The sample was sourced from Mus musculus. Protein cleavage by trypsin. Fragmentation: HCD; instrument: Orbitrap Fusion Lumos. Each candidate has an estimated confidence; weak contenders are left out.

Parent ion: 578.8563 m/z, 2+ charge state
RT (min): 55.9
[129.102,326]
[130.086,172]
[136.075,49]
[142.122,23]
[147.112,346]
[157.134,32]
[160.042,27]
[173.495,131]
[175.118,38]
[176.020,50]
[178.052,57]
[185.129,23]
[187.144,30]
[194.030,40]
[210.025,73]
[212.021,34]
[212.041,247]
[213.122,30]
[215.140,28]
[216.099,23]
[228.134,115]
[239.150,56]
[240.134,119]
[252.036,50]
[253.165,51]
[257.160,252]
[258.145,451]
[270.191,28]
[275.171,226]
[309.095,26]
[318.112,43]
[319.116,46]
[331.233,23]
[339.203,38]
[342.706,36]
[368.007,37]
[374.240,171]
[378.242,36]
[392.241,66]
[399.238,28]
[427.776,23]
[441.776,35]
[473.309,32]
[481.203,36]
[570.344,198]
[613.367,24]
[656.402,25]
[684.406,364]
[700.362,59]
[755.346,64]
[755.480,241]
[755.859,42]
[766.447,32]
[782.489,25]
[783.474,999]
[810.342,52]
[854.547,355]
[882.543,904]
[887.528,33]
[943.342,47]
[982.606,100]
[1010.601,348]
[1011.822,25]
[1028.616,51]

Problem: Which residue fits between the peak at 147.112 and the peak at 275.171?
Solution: The gap is 128.059, which matches glutamine (Q), residue mass 128.059.

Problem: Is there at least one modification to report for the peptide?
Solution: No reportable modification.

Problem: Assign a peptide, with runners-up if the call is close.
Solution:
1. IRELTAVVQK - 99%

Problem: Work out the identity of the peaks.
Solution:
mz,ion
129.102,y1-H2O
130.086,y1-NH3
147.112,y1
187.144,internal LT-CO
215.140,internal LT
228.134,internal VQ
253.165,b2-NH3
257.160,y2-H2O
258.145,y2-NH3
270.191,b2
275.171,y2
342.706,b6^2
374.240,y3
392.241,b7^2
399.238,b3
441.776,b8^2
473.309,y4
570.344,prec-NH3^2
613.367,b5
684.406,b6
755.480,a7
766.447,b7-NH3
783.474,b7
854.547,a8
882.543,b8
887.528,y8
982.606,a9
1010.601,b9

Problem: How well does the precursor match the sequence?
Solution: The error is +0.4 ppm relative to the theoretical m/z of 578.8561.

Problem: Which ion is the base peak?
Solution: The annotation at m/z 783.474 is b7, which stands for the first 7 residues (IRELTAV), charge 1+.

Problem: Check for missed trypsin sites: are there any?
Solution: Yes, 1: after R2.

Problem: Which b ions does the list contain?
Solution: b2, b3, b5, b6, b7, b8 and b9.